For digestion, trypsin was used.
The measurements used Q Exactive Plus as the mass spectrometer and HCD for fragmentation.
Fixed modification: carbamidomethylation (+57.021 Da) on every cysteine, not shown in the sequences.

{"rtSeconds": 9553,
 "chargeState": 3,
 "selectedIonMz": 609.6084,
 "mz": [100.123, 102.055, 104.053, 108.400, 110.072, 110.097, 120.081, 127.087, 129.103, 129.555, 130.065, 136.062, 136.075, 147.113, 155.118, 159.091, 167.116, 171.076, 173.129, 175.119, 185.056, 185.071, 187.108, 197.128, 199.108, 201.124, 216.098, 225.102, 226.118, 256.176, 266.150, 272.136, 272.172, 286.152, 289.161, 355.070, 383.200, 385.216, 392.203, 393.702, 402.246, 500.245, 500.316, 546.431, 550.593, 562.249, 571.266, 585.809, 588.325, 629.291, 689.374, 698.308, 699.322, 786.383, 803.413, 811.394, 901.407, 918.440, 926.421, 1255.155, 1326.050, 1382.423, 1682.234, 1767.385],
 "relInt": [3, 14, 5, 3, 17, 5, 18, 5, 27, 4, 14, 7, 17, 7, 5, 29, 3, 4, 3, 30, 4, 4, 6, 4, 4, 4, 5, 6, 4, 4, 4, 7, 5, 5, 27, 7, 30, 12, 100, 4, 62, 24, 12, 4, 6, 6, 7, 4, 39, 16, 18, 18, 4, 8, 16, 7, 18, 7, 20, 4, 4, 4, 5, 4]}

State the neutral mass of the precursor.
(m/z − 1.00728) × 3 = 1825.803 Da.

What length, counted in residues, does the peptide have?
Residues: 14.

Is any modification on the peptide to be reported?
Yes. Mods: phosphorylation on S6.

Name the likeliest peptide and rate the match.
RVEDES[+79.9663]LDNTWLNR
How sure: firm, 99%

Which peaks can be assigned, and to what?
immonium E 102.055 | b2-NH3(2+) 120.081 | immonium W 159.091 | y1 175.119 | int(NT) 216.098 | b2 256.176 | y2-NH3 272.136 | y4-NH3(2+) 286.152 | y2 289.161 | b3 385.216 | y6-NH3(2+) 393.702 | y3 402.246 | b4 500.245 | b10-H3PO4(2+) 571.266 | y4 588.325 | b5 629.291 | y5 689.374 | b6-H3PO4 698.308 | y6-NH3 786.383 | y6 803.413 | b7-H3PO4 811.394 | y7-NH3 901.407 | y7 918.440 | b8-H3PO4 926.421

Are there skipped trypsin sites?
1 missed: after R1.

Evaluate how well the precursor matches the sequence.
A theoretical m/z of 609.6071 puts the error at +2.1 ppm.